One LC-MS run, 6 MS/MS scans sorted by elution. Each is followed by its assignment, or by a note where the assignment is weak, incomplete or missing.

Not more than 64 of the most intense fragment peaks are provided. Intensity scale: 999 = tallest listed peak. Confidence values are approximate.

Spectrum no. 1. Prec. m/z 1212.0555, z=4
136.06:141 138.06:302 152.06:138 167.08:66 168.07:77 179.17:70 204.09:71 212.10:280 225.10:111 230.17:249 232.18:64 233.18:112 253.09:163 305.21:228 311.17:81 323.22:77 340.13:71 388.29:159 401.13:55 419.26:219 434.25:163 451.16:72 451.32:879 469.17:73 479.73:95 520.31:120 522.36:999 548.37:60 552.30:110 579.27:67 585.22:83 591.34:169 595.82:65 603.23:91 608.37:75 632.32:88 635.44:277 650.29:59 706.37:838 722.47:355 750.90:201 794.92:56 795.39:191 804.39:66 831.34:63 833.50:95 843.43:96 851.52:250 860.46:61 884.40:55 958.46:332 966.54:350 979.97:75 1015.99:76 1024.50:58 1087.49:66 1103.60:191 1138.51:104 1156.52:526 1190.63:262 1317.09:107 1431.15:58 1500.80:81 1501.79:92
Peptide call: (+304.21)-NTADHDES(+79.97)PPRTPTGNAPSSESDIDISS(+79.97)PNVSHDESIAK(+304.21) at M+2, toss-up or (+304.21)-NTADHDESPPRT(+79.97)PTGNAPSSESDIDISS(+79.97)PNVSHDESIAK(+304.21) at M+2, long shot or (+304.21)-NTADHDES(+79.97)PPRTPTGNAPSSESDIDIS(+79.97)SPNVSHDESIAK(+304.21) at M+2, long shot or (+304.21)-NTADHDES(+79.97)PPRTPTGNAPSSES(+79.97)DIDISSPNVSHDESIAK(+304.21) at M+2, long shot
Peak identities (top candidate):
| m/z | ion |
|---|---|
| 451.32 | y_1 |
| 522.36 | y_2 |
| 635.44 | y_3 |
| 722.47 | y_4 |
| 851.52 | y_5 |
| 966.54 | y_6 |
| 1103.60 | y_7 |
| 552.30 | y_7^2 |
| 1190.63 | y_8 |
| 595.82 | y_8^2 |
| 1500.80 | y_11 |
| 750.90 | y_11^2 |
| 419.26 | b_1 |
| 520.31 | b_2 |
| 591.34 | b_3 |
| 706.37 | b_4 |
| 843.43 | b_5 |
| 958.46 | b_6 |
| 479.73 | b_6^2 |
| 1087.49 | b_7 |
| 833.50 | y_5-18 |
| 1156.52 | b_8-98 |
| 804.39 | b_12-98^2 |
| 1024.50 | b_17-98^2 |
| 212.10 | int. PN |
| 225.10 | int. SH |
| 253.09 | int. DH |
| 311.17 | int. PNV |
| 340.13 | int. SHD |
| 469.17 | int. SHDE |
| 603.23 | int. PSSESD |
| 650.29 | int. PNVSHD |
| 305.21 | whole tag |
| 1501.79 | y_11 13C |

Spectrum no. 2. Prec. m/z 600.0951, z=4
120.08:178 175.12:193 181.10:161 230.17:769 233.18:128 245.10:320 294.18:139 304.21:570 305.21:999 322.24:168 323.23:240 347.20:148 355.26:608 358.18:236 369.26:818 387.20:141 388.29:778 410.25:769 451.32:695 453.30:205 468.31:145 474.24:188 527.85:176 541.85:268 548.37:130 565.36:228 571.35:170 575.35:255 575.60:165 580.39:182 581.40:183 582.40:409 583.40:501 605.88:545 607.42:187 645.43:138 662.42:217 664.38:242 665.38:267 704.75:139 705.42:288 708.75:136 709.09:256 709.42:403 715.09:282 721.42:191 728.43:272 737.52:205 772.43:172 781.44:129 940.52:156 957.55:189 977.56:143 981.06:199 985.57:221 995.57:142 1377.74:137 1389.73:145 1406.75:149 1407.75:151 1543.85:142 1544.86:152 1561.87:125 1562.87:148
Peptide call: (+304.21)-K(+304.21)PTFQLSS(+79.97)PDRK(+304.21) at M+1, likely or (+304.21)-K(+304.21)PTFQLS(+79.97)SPDRK(+304.21) at M+1, long shot
Peak identities (top candidate):
| m/z | ion |
|---|---|
| 451.32 | y_1 |
| 607.42 | y_2 |
| 304.21 | y_2^2 |
| 410.25 | y_4^2 |
| 737.52 | b_1 |
| 369.26 | b_1^2 |
| 468.31 | b_3^2 |
| 541.85 | b_4^2 |
| 605.88 | b_5^2 |
| 662.42 | b_6^2 |
| 705.42 | y_3-17 |
| 1561.87 | y_11-98 |
| 781.44 | y_11-98^2 |
| 575.35 | precursor-98^4 |
| 474.24 | int. PTFQ |
| 120.08 | immonium F |
| 305.21 | whole tag |
| 575.60 | precursor-98^4 13C |
| 1562.87 | y_11-98 13C |

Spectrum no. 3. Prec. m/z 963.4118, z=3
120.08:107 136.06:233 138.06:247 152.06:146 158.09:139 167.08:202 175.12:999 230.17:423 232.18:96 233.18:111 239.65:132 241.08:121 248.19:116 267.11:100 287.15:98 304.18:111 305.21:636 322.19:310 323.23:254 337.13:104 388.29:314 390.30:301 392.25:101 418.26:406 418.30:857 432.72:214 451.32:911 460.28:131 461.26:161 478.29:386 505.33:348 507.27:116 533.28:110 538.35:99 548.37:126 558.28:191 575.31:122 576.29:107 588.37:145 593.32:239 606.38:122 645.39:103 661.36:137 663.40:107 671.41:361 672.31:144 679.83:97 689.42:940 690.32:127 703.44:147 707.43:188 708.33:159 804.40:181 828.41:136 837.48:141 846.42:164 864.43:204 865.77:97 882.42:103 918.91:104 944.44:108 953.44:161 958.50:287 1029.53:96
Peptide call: (+304.21)-LSTT(+79.97)PS(+79.97)PT(+79.97)NSLHEDGVDDFRR, toss-up or (+304.21)-LSTTPS(+79.97)PT(+79.97)NS(+79.97)LHEDGVDDFRR, long shot or (+304.21)-LSTT(+79.97)PS(+79.97)PTNS(+79.97)LHEDGVDDFRR, long shot
Peak identities (top candidate):
| m/z | ion |
|---|---|
| 175.12 | y_1 |
| 478.29 | y_3 |
| 239.65 | y_3^2 |
| 593.32 | y_4 |
| 864.43 | y_7 |
| 432.72 | y_7^2 |
| 679.83 | y_11^2 |
| 418.30 | b_1 |
| 505.33 | b_2 |
| 606.38 | b_3 |
| 158.09 | y_1-17 |
| 460.28 | y_3-18 |
| 461.26 | y_3-17 |
| 575.31 | y_4-18 |
| 576.29 | y_4-17 |
| 846.42 | y_7-18 |
| 588.37 | b_3-18 |
| 689.42 | b_4-98 |
| 390.30 | a_1 |
| 267.11 | int. HE |
| 304.18 | int. FR |
| 120.08 | immonium F |
| 305.21 | whole tag |

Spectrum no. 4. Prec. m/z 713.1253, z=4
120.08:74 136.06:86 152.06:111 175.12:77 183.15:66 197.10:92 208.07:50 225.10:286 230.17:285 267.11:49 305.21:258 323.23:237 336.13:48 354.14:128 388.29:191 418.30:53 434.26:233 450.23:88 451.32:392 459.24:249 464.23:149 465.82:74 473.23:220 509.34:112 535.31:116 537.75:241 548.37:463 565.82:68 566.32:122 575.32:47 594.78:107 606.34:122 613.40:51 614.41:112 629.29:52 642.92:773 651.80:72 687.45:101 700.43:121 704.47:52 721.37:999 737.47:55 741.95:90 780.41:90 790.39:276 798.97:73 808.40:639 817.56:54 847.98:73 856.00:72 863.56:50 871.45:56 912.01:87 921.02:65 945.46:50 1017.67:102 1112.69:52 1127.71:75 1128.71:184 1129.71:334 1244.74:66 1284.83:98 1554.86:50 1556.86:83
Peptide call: (+304.21)-ETSDSHENNMDGPISLIRPK(+304.21) at M+1, very likely
Elemental formula: C108[13C]14H200N30[15N]4O41S
Matched intensity: 32%
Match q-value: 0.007
Peak identities:
| m/z | ion |
|---|---|
| 451.32 | y_1 |
| 548.37 | y_2 |
| 704.47 | y_3 |
| 817.56 | y_4 |
| 465.82 | y_5^2 |
| 1017.67 | y_6 |
| 509.34 | y_6^2 |
| 614.41 | y_8^2 |
| 1284.83 | y_9 |
| 642.92 | y_9^2 |
| 700.43 | y_10^2 |
| 434.26 | b_1 |
| 535.31 | b_2 |
| 687.45 | y_3-17 |
| 336.13 | int. SHE-18 |
| 354.14 | int. SHE |
| 305.21 | whole tag |

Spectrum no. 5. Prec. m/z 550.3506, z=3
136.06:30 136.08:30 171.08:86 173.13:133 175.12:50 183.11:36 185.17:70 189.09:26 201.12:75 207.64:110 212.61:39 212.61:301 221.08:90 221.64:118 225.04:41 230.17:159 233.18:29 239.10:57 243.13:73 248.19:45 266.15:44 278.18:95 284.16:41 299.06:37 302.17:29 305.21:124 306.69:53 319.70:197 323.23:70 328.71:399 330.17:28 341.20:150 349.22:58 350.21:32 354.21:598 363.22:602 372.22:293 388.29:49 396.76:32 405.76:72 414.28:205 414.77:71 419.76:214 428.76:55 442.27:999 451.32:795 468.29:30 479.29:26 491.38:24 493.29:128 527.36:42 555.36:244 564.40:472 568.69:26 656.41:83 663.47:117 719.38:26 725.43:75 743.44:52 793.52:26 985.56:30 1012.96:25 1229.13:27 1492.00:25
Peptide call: (+304.21)-HITSLEVIK(+304.21) at M+1, near certain
Elemental formula: C63[13C]14H132N14[15N]4O20
Matched intensity: 70%
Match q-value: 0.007
Peak identities:
| m/z | ion |
|---|---|
| 451.32 | y_1 |
| 564.40 | y_2 |
| 663.47 | y_3 |
| 442.27 | b_1 |
| 221.64 | b_1^2 |
| 555.36 | b_2 |
| 278.18 | b_2^2 |
| 656.41 | b_3 |
| 328.71 | b_3^2 |
| 743.44 | b_4 |
| 372.22 | b_4^2 |
| 428.76 | b_5^2 |
| 985.56 | b_6 |
| 493.29 | b_6^2 |
| 319.70 | b_3-18^2 |
| 725.43 | b_4-18 |
| 363.22 | b_4-18^2 |
| 419.76 | b_5-18^2 |
| 414.28 | a_1 |
| 527.36 | a_2 |
| 171.08 | int. TS-18 |
| 173.13 | int. SL-28 |
| 183.11 | int. SL-18 |
| 189.09 | int. TS |
| 201.12 | int. SL |
| 243.13 | int. LE |
| 284.16 | int. ITS-18 |
| 302.17 | int. ITS |
| 330.17 | int. SLE |
| 305.21 | whole tag |

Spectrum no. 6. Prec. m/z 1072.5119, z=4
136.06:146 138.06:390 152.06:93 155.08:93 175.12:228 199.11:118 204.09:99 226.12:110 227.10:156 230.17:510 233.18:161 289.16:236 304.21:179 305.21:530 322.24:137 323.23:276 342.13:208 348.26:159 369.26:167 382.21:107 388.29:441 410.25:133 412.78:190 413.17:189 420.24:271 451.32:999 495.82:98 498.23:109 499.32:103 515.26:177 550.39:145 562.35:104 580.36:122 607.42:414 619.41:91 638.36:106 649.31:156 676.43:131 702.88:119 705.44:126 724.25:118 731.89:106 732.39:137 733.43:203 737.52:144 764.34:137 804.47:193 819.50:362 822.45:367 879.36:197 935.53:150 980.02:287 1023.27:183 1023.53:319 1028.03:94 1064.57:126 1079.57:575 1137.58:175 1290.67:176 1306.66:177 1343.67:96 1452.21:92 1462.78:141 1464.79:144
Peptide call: (+304.21)-K(+304.21)SPS(+79.97)S(+79.97)ESEAEN(+0.98)VDAQPQSTVRPEEIPPIPENR, long shot or (+304.21)-K(+304.21)SPS(+79.97)S(+79.97)ESEAENVDAQPQSTVRPEEIPPIPENR at M+1, long shot or (+304.21)-K(+304.21)S(+79.97)PSS(+79.97)ESEAENVDAQPQSTVRPEEIPPIPENR at M+1, long shot or (+304.21)-K(+304.21)SPS(+79.97)SES(+79.97)EAENVDAQPQSTVRPEEIPPIPENR at M+1, long shot
Peak identities (top candidate):
| m/z | ion |
|---|---|
| 175.12 | y_1 |
| 289.16 | y_2 |
| 515.26 | y_4 |
| 822.45 | y_7 |
| 935.53 | y_8 |
| 1064.57 | y_9 |
| 1290.67 | y_11 |
| 980.02 | y_17^2 |
| 1079.57 | y_19^2 |
| 1452.21 | y_26^2 |
| 737.52 | b_1 |
| 369.26 | b_1^2 |
| 412.78 | b_2^2 |
| 498.23 | y_4-17 |
| 495.82 | b_4-98^2 |
| 305.21 | whole tag |

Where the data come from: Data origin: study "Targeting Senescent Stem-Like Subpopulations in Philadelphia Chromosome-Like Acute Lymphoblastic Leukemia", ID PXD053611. Sample organism: Mus musculus. Sample details: run type: fraction series; material: leukemia cells from xenograft; health: CRLF2-rearranged Ph-like B-cell acute lymphoblastic leukemia; treatment: ruxolitinib in vivo; extract: TiO2 phosphopeptide enrichment; mixed channels: ruxolitinib 0, 3, 7, 28, 56 days in two xenograft models; fraction: 9. The protein sample was treated with trypsin for digestion. Setup: Q Exactive HF, HCD.